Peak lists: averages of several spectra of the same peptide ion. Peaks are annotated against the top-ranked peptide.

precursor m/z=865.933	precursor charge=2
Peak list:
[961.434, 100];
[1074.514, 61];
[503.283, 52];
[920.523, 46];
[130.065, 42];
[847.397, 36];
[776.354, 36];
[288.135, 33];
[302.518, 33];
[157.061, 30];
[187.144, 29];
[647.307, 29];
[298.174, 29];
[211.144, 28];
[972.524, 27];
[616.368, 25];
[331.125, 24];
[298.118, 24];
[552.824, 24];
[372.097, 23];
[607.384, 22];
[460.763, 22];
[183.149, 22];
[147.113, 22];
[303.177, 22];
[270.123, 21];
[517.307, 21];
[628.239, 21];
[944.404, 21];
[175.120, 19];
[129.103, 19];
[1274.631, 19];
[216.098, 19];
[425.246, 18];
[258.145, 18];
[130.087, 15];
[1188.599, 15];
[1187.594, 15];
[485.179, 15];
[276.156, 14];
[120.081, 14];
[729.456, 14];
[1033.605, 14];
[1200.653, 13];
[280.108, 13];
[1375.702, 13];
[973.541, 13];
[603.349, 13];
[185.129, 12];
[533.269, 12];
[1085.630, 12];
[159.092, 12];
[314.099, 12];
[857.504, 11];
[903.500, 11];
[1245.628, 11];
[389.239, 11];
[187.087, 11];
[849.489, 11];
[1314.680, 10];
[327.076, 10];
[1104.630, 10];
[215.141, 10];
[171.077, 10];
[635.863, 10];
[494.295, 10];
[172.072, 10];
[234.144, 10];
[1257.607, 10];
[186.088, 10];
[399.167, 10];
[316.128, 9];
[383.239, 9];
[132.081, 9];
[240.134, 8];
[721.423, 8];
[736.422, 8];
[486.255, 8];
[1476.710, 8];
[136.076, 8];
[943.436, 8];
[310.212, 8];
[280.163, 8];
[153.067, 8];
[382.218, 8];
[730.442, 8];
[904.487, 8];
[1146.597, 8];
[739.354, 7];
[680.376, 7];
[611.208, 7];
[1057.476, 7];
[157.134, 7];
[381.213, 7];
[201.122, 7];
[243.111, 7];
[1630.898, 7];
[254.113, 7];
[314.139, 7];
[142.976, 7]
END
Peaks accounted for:
y1-H2O: 129.103
y1-NH3: 130.087
y1: 147.113
immonium W: 159.092
y2-H2O: 258.145
y2: 276.156
a2: 288.135
b2-H2O: 298.118
b2: 316.128
TND internal: 331.125
y3: 389.239
b3-H2O: 399.167
y4-NH3: 486.255
y4: 503.283
y5: 616.368
b5-H2O: 628.239
y6: 729.456
y7: 857.504
y8: 972.524
y8 isotope: 973.541
y9: 1085.630
y10: 1200.653
y11: 1314.680
Candidate: EWTNDLDQLINLEK
Conf.: 99%
Mods: none
Formula: C76H119N19O27
Calculated monoisotopic mass: 1729.8523 Da
Intensity explained: 25%
Cleavages seen: 12 of 13
Order not fixed by the main ion series: E1-W2

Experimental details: Sample from Escherichia coli. Fragmentation type: HCD.